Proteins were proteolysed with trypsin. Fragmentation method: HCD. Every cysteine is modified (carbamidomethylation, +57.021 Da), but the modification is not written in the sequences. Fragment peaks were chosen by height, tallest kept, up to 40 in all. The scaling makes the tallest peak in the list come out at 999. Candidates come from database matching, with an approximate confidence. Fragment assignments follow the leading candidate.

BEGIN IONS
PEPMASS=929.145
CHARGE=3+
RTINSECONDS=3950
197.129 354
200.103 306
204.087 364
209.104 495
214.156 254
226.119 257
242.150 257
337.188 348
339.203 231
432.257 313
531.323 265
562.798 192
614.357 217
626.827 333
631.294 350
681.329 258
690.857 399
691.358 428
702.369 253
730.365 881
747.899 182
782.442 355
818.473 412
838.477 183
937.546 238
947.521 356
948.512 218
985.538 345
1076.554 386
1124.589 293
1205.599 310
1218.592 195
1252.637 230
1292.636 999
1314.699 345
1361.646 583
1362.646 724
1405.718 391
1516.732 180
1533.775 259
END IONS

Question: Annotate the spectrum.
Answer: 432.257 y4, 531.323 y5, 818.473 y8, 947.521 y9, 1076.554 y10, 1205.599 y11, 1292.636 y12, 1405.718 y13, 1533.775 y14, 209.104 b2, 631.294 b6, 730.365 b7, 1124.589 b11, 562.798 b11²⁺, 1252.637 b12, 626.827 b12²⁺, 690.857 b13²⁺, 702.369 a7, 197.129 internal VP, 214.156 internal LQ-CO, 242.150 internal LQ, 339.203 internal PLQ, 691.358 b13²⁺ M+1

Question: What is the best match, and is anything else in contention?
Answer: AHIDGHVPSPLQQLSEEESSIVGTVR [99%]

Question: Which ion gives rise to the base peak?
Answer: m/z: 1292.636 | Ion: y12 | Description: the last 12 residues (SEEESSIVGTVR), charge 1+

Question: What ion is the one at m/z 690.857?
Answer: Ion b13²⁺ is the peak at m/z 690.857: the first 13 residues (AHIDGHVPSPLQQ), charge 2+.

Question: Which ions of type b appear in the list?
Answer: b2, b6, b7, b11, b12 and b13.